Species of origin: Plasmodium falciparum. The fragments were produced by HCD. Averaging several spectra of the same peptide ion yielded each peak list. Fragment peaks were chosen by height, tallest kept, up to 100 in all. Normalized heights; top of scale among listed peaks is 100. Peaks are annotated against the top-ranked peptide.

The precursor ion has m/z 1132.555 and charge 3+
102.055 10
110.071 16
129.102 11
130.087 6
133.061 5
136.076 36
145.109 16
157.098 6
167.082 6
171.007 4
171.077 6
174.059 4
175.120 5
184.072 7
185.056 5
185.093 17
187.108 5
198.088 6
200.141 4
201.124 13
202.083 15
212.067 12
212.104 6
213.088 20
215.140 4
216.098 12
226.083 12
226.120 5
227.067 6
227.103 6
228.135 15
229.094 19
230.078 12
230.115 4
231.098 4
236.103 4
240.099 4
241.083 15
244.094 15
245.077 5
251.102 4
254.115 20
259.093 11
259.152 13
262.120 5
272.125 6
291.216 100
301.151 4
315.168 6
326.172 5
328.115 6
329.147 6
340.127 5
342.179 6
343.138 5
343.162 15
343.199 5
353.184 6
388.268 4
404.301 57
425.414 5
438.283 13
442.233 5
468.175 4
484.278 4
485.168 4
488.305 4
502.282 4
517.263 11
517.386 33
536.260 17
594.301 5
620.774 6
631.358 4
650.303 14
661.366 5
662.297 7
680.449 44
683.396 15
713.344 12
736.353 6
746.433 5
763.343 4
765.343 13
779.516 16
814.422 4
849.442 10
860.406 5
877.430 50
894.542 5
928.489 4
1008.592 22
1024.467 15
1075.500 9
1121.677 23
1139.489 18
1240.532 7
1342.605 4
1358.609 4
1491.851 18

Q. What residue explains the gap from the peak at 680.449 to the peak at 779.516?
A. The peaks are 99.067 apart, matching valine (V) with residue mass 99.068.

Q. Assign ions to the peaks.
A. 136.076 imm(Y) | 145.109 intact tag | 157.098 internal SP-CO | 167.082 internal SP-H2O | 184.072 internal NS-H2O | 185.093 internal SP | 187.108 internal SV | 198.088 internal TN-H2O | 200.141 internal NI-CO | 202.083 internal NS | 216.098 internal TN | 228.135 internal NI | 229.094 internal NN | 230.078 internal ND | 254.115 internal SSP-H2O | 259.152 b1 | 272.125 internal SSP | 291.216 y1 | 329.147 internal NDV | 342.179 internal NNI | 343.138 internal NNN | 343.162 internal LND | 404.301 y2 | 442.233 internal VLND | 484.278 internal PSSVL | 517.386 y3 | 536.260 b3 | 650.303 b4 | 680.449 y4 | 746.433 y12++ | 779.516 y5 | 849.442 a6 | 860.406 b6-NH3 | 877.430 b6 | 894.542 y6 | 1008.592 y7 | 1024.467 b7 | 1075.500 b8-CH4SO | 1121.677 y8 | 1139.489 b8 | 1240.532 b9 | 1491.851 y12

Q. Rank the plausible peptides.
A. {"(itraq4)-NYNNNIM(ox)DTTTNSSSSPSSVLNDVYIIK(itraq4)": "high"}

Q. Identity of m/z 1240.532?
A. m/z 1240.532 is identified as b9, representing the first 9 residues (NYNNNIMDT), charge 1+.

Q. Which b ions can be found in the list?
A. b1, b3, b4, b6, b7, b8 and b9.

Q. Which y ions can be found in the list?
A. y1, y2, y3, y4, y5, y6, y7, y8 and y12.